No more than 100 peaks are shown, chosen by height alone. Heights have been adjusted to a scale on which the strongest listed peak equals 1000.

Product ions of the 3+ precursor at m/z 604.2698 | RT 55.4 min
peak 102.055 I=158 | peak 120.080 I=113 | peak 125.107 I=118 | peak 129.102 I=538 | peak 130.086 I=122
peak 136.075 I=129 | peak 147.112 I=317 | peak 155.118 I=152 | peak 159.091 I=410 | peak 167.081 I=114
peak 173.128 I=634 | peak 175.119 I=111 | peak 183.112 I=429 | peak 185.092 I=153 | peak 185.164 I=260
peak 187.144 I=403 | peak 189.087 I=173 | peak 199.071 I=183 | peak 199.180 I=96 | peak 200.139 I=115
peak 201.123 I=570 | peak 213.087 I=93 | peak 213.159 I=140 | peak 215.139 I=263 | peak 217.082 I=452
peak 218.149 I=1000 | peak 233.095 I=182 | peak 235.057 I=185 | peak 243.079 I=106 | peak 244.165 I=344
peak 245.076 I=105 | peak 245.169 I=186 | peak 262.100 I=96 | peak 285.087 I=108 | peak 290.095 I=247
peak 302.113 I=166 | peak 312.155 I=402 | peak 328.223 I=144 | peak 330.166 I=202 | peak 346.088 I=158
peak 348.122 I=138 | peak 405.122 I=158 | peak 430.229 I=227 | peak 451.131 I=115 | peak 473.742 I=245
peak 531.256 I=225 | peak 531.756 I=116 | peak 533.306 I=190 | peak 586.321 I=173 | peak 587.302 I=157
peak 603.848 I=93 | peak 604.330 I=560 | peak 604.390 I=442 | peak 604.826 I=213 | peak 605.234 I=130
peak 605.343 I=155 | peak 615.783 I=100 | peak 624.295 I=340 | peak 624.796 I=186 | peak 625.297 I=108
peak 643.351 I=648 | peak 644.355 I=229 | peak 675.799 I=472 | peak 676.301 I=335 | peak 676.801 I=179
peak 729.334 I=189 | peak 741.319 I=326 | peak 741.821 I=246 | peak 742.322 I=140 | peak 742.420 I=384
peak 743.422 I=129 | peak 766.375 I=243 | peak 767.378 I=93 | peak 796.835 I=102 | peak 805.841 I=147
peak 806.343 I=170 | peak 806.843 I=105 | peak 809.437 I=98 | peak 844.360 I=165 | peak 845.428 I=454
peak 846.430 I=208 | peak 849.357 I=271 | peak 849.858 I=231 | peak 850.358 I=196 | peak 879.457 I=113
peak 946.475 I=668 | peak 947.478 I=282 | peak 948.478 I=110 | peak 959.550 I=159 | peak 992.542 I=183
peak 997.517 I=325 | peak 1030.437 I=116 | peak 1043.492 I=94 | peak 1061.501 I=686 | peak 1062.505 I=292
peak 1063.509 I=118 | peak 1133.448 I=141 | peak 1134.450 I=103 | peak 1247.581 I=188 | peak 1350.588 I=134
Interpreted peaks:
m/z 102.055: immonium E
m/z 129.102: y1-H2O
m/z 130.086: y1-NH3
m/z 147.112: y1
m/z 159.091: immonium W
m/z 173.128: a2
m/z 183.112: b2-H2O
m/z 185.092: internal PD-CO
m/z 189.087: internal SE-CO
m/z 199.071: internal SE-H2O
m/z 200.139: y2-H2O
m/z 201.123: b2
m/z 213.087: internal PD
m/z 217.082: internal SE
m/z 218.149: y2
m/z 235.057: internal MC
m/z 262.100: internal CW-CO
m/z 290.095: internal CW
m/z 302.113: internal WD
m/z 312.155: b3-H2O
m/z 330.166: b3
m/z 348.122: internal SEM
m/z 405.122: internal CWD
m/z 430.229: y4
m/z 451.131: internal SEMC
m/z 473.742: y9(2+)
m/z 531.256: y10(2+)
m/z 531.756: y10(2+) isotope
m/z 615.783: y11-NH3(2+)
m/z 624.295: y11(2+)
m/z 624.796: y11(2+) isotope
m/z 625.297: y11(2+) 2nd isotope
m/z 643.351: y6
m/z 644.355: y6 isotope
m/z 675.799: y12(2+)
m/z 676.301: y12(2+) isotope
m/z 676.801: y12(2+) 2nd isotope
m/z 741.319: y13(2+)
m/z 741.821: y13(2+) isotope
m/z 742.322: y13(2+) 2nd isotope
m/z 742.420: y7
m/z 743.422: y7 isotope
m/z 796.835: y14-H2O(2+)
m/z 805.841: y14(2+)
m/z 806.343: y14(2+) isotope
m/z 806.843: y14(2+) 2nd isotope
m/z 845.428: y8
m/z 846.430: y8 isotope
m/z 849.357: y15(2+)
m/z 849.858: y15(2+) isotope
m/z 850.358: y15(2+) 2nd isotope
m/z 946.475: y9
m/z 947.478: y9 isotope
m/z 948.478: y9 2nd isotope
m/z 1043.492: y10-H2O
m/z 1061.501: y10
m/z 1062.505: y10 isotope
m/z 1063.509: y10 2nd isotope
m/z 1247.581: y11
m/z 1350.588: y12
Peptide call: LSEMCWDTCVGRPDAK (confidence 99%)
Modifications: none | Calculated monoisotopic mass: 1809.7848 Da | Mass error: +1.5 ppm | Cleavages seen: 13 of 15 | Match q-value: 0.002

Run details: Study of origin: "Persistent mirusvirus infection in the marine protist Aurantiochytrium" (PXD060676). The study asks whether two mirusvirus-like genomic elements in the marine protist Aurantiochytrium limacinum, an episome (AurliV-1) and a chromosomal integrant (AurliV-2), are expressed and produce virions. Proteomes of cells grown in standard medium and under starvation were compared by label-free DDA and DIA LC-MS/MS to detect and quantify viral proteins. Experimental condition: organism: Aurantiochytrium limacinum; strain: ATCC MYA-1381. Protein digestion was performed with trypsin. Acquisition: HCD on Orbitrap Fusion Lumos.